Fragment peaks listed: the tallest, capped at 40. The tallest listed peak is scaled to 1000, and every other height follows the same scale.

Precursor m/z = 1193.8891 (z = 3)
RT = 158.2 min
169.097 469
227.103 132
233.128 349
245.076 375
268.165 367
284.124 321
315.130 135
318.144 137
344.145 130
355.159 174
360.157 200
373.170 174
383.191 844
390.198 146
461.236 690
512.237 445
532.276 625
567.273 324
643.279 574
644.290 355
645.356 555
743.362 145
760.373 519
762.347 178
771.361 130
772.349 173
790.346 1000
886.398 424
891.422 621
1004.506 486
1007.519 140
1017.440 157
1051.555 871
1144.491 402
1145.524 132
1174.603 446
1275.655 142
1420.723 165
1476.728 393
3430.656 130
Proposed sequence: PAVDEMFPEGAGPYVDLDEAGGSTGLLMDLAANEK (0.99)
PTMs: none
Calculated mass: 3578.6433 Da
Bond coverage: 17 of 34
From protein: COP9 signalosome complex subunit 9 (COPS9, Q8WXC6)
Precursor neutral mass: 3578.645 Da
Interpreted peaks:
169.10  b2
227.10  PE internal
245.08  DE internal
268.17  b3
284.12  PEG internal
315.13  ANE internal
318.14  GPY internal
344.15  VDE internal
355.16  PEGA internal
360.16  LMD internal
373.17  y3-17
383.19  b4
390.20  y3
461.24  y4
512.24  b5
532.28  y5
643.28  b6
645.36  y6
743.36  y7-17
760.37  y7
762.35  a7
772.35  b7-18
790.35  b7
891.42  y8
1004.51  y9
1144.49  b11
1174.60  y11
1275.66  y12
1476.73  y15

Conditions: Origin (species): Homo sapiens. Sample details: strain: HEK-293; material: cells. The proteins underwent trypsin digestion. The data were collected using HCD fragmentation.